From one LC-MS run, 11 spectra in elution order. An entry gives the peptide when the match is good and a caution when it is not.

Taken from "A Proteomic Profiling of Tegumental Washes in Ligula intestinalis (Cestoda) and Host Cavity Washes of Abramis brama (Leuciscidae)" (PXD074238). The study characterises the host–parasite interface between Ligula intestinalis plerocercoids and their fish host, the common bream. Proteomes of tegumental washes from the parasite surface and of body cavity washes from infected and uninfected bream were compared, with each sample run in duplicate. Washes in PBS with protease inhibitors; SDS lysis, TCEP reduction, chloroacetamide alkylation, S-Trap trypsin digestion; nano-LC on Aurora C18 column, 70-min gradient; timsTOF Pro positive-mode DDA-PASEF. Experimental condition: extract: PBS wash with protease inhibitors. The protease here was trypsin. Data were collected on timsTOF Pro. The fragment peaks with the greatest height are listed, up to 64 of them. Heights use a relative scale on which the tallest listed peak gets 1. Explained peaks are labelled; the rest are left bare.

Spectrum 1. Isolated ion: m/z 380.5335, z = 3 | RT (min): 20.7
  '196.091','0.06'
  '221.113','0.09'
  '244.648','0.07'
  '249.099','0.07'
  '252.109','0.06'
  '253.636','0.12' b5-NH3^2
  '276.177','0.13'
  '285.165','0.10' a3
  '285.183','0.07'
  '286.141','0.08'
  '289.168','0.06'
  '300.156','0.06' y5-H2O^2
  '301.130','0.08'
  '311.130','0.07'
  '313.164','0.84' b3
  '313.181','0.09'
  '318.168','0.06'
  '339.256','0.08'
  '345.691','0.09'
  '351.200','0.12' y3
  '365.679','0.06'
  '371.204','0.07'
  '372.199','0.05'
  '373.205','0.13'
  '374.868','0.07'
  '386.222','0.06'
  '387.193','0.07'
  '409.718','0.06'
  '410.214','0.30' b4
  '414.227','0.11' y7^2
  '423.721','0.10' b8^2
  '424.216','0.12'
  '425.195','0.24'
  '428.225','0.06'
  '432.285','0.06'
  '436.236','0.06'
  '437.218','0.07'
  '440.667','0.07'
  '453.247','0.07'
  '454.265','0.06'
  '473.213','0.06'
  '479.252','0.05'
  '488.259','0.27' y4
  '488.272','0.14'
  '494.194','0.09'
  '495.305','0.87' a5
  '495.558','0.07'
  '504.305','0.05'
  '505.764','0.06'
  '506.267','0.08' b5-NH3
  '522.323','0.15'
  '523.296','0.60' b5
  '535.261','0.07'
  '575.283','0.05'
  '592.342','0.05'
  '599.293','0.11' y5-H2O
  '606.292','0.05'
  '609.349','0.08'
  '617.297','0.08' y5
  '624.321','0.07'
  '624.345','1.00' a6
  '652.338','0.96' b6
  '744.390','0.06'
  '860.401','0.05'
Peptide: (fo)-GARPIEHGFK (0.75)

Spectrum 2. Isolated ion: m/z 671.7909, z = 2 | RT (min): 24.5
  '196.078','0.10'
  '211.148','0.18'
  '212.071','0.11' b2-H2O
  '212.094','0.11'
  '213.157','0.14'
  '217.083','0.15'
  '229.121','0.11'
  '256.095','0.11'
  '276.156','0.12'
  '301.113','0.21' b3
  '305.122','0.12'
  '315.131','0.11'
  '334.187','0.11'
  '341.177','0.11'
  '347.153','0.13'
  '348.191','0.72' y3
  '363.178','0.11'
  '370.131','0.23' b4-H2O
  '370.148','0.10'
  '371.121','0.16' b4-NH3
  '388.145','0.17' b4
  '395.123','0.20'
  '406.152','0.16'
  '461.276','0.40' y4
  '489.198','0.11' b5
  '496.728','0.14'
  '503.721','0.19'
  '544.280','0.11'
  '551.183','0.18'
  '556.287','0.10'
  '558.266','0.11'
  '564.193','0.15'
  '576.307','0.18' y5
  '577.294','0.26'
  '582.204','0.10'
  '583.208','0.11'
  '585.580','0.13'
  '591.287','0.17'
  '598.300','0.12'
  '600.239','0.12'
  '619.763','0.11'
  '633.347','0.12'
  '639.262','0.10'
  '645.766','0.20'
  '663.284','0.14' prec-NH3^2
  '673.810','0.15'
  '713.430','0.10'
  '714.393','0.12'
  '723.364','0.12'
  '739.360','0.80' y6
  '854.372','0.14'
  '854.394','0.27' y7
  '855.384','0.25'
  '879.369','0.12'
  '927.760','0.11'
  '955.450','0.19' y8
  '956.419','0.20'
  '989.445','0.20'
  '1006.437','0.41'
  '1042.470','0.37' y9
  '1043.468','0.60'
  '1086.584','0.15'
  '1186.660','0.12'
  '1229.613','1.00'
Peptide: NN(deam)ASTDYDLSNK (0.55) / N(deam)NASTDYDLSNK (0.40)

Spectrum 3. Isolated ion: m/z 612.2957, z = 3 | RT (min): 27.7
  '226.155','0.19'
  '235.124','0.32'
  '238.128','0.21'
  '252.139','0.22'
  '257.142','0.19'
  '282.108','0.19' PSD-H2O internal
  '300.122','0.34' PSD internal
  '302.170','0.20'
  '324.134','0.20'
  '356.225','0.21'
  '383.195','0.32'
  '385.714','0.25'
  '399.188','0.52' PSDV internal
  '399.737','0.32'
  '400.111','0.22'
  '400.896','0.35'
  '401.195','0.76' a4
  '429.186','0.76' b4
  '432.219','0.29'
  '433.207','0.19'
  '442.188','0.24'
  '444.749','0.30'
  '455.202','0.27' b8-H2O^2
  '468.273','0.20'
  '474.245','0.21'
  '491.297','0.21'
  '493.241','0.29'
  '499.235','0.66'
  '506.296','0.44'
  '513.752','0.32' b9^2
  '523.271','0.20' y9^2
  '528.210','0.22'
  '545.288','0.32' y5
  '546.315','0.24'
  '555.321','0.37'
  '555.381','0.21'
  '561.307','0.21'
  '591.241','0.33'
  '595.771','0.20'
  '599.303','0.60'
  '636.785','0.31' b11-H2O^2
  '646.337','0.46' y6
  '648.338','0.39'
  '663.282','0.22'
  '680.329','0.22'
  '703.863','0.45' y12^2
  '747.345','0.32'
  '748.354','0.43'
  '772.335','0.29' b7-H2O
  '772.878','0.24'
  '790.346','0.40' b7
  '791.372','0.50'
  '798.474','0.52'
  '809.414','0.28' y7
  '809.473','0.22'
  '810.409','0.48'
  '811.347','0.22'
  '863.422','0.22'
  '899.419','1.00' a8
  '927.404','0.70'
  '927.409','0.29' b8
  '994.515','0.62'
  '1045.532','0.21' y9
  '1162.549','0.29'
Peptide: GAYHP(ox)FTHVYTPSDVK (0.40)

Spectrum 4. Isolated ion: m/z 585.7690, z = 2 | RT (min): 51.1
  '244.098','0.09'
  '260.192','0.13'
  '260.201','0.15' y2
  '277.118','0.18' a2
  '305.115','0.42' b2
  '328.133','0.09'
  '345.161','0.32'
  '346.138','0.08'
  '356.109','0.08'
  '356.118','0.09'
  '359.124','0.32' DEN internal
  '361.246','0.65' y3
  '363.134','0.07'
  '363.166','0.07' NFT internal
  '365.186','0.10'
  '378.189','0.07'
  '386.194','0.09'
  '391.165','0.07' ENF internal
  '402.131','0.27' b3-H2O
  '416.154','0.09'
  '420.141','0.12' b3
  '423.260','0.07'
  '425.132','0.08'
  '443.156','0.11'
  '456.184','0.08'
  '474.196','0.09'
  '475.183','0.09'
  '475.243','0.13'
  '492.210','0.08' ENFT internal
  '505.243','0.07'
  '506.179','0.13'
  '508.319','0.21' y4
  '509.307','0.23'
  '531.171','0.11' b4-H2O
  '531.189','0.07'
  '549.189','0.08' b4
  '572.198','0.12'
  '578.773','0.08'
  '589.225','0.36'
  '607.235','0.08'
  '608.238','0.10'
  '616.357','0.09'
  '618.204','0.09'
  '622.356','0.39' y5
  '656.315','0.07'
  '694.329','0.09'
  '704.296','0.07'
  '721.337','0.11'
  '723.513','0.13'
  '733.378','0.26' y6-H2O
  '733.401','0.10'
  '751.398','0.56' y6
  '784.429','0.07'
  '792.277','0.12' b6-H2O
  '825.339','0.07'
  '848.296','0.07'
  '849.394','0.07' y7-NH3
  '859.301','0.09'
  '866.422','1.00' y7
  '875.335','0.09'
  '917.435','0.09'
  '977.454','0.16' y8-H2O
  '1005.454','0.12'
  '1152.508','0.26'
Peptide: (fo)-FEDENFTLK (0.80)

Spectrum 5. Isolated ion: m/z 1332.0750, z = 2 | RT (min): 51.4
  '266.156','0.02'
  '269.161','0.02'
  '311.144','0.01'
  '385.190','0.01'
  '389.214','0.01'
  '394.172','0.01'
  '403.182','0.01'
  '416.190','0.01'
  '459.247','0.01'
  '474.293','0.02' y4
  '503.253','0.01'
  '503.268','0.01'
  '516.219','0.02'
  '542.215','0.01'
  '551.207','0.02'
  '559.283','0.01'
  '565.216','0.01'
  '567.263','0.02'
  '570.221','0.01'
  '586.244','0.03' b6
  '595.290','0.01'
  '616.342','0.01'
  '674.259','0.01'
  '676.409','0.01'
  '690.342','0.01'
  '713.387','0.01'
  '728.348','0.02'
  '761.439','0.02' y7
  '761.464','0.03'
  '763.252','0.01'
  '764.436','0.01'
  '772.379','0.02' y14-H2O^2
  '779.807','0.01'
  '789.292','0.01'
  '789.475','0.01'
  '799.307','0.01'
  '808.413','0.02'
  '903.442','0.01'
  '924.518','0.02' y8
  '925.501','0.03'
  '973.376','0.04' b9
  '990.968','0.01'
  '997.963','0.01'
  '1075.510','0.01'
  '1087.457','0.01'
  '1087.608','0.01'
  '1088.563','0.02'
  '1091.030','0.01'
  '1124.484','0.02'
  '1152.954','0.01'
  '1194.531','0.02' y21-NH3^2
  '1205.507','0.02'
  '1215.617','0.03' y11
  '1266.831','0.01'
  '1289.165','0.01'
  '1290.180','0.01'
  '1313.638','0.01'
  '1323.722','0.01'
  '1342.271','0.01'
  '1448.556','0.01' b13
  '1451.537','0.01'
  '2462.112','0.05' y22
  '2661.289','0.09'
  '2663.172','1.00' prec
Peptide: NSGPTEEQ(deam)EEC(cam)SVGAYYSTVDVIK (0.80)

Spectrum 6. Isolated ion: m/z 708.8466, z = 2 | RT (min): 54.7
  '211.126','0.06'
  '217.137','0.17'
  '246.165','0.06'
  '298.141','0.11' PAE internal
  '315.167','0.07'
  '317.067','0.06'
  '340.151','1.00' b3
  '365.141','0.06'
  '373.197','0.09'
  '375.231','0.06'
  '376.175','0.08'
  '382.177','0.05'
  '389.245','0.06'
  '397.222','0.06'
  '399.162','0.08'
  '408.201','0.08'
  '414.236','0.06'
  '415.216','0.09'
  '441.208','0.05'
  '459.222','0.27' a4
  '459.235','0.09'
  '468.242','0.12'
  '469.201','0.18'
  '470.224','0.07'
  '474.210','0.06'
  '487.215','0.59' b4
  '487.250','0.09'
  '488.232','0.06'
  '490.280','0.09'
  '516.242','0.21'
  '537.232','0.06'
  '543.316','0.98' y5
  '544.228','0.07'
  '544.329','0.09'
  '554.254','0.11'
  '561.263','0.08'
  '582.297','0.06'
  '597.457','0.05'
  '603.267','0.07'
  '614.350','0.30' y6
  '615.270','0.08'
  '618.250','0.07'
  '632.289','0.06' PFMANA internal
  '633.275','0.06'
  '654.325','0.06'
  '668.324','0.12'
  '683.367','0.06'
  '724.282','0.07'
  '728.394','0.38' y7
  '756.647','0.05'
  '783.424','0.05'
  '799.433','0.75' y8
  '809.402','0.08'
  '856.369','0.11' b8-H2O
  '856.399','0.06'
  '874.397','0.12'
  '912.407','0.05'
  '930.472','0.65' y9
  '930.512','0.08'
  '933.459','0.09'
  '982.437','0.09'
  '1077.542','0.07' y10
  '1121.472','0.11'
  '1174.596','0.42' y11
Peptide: (fo)-VDPFMANAPAEVK (0.90)
Mods: formylation on the N-terminus | Matched intensity: 58%

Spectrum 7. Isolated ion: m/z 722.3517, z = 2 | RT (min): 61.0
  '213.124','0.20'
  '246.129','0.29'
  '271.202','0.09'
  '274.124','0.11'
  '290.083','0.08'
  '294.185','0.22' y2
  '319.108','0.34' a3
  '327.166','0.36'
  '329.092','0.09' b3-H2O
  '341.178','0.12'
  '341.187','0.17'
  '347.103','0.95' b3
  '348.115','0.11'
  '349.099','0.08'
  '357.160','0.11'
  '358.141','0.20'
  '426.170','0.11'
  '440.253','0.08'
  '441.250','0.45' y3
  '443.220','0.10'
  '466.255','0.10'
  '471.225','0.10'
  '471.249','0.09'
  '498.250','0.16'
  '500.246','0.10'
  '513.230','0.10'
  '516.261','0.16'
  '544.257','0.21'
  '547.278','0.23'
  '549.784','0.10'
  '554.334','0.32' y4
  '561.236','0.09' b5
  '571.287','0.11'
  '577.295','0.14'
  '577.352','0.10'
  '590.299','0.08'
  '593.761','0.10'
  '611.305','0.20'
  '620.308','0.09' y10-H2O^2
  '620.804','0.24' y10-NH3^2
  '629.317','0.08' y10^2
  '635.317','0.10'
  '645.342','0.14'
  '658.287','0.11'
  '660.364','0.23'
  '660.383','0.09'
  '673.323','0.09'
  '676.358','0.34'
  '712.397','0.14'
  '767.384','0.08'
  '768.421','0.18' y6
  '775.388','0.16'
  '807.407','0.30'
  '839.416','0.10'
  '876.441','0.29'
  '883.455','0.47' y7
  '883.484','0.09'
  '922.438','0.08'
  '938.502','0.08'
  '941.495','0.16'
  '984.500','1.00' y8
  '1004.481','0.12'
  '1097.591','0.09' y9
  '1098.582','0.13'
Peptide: GEC(cam)ITDS(fo)VLFFK (0.90)
Mods: carbamidomethylation on C3 and formylation on S7 | Matched intensity: 39%

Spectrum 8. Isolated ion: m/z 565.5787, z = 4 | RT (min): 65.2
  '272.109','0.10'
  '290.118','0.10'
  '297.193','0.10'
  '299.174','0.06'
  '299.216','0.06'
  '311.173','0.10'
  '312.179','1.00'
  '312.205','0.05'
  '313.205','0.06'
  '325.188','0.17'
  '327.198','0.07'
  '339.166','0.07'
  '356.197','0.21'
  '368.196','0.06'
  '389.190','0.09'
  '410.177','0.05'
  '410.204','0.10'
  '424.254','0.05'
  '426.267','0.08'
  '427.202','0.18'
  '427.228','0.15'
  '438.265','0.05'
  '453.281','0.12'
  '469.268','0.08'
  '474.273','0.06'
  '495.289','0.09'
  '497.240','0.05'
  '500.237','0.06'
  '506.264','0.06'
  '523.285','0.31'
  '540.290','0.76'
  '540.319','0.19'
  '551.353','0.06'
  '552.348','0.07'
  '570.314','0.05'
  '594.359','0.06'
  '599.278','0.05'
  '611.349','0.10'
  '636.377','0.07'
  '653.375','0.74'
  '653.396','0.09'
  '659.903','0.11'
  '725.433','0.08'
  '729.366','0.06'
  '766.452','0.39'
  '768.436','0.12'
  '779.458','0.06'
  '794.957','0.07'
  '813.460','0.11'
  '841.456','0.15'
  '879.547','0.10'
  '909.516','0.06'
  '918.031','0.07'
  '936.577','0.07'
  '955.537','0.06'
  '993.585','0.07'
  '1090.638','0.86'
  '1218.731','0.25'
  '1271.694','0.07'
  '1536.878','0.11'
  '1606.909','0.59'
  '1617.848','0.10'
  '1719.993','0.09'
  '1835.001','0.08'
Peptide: unidentified

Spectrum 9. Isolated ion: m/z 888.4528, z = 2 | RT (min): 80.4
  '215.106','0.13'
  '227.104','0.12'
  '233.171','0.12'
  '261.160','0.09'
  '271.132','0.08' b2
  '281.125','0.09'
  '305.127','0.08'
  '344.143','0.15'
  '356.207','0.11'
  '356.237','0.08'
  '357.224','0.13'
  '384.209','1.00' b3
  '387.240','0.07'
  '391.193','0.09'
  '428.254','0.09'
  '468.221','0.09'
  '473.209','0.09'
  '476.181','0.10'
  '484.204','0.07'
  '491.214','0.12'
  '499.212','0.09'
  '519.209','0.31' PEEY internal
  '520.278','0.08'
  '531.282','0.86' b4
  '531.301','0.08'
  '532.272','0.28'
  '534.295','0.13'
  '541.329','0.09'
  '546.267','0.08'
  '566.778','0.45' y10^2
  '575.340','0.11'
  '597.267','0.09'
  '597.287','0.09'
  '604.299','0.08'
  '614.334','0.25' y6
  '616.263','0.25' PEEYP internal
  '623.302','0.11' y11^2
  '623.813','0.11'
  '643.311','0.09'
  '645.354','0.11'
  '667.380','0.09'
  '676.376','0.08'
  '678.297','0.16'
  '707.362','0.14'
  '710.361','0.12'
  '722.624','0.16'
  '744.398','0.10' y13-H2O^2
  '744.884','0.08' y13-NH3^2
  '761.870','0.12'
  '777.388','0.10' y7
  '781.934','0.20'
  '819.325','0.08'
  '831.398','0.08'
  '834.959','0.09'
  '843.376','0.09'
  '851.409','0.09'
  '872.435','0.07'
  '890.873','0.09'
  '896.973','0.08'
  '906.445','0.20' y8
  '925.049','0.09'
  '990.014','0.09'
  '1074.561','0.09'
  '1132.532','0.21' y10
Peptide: (fo)-LELFLPEEYPMAAPK (0.90)
Mods: formylation on the N-terminus | Matched intensity: 43%

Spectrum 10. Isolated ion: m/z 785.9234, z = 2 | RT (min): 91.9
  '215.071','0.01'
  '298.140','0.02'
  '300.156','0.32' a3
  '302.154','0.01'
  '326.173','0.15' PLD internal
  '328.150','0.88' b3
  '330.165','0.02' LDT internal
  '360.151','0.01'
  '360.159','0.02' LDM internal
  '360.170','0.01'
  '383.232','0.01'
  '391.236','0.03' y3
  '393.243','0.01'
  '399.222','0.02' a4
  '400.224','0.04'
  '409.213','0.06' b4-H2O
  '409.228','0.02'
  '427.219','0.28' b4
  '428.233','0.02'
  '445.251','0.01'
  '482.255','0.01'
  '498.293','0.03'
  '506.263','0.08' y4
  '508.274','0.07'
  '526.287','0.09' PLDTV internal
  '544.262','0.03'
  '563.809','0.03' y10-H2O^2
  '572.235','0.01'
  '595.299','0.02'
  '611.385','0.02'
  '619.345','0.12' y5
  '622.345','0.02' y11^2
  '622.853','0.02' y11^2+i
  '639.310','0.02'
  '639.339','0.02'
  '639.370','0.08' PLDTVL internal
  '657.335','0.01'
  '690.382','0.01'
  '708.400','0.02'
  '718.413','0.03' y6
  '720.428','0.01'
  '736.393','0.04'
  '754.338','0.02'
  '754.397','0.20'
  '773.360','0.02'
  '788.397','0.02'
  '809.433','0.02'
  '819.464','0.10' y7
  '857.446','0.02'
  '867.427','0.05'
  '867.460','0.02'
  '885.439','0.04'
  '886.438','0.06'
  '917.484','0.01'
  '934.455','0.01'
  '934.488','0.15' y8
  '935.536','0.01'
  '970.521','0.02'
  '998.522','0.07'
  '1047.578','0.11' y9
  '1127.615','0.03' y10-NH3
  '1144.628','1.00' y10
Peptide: (fo)-GELVPLDTVLDMIK (0.85)
Mods: formylation on the N-terminus | Matched intensity: 77%

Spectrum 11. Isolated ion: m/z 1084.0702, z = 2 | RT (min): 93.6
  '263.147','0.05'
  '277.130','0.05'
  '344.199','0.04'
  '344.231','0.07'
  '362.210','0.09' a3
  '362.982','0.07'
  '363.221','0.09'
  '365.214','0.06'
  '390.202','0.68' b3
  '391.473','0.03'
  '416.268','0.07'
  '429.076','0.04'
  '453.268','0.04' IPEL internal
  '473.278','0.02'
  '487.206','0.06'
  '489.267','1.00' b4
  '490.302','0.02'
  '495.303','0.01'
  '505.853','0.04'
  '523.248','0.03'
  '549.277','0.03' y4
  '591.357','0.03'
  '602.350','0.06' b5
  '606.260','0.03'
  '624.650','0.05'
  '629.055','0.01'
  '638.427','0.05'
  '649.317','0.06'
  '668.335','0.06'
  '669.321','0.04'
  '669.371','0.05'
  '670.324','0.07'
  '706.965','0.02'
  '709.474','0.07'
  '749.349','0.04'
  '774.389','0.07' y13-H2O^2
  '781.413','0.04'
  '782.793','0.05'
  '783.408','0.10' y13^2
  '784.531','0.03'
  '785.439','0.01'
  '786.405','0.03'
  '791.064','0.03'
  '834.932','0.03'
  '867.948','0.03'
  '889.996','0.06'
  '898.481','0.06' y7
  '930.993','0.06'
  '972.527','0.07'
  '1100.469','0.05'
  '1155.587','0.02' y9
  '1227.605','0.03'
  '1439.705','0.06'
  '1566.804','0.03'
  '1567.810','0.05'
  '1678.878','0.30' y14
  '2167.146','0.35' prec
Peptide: (fo)-TFLVIPELAQELHVWTDK (0.40)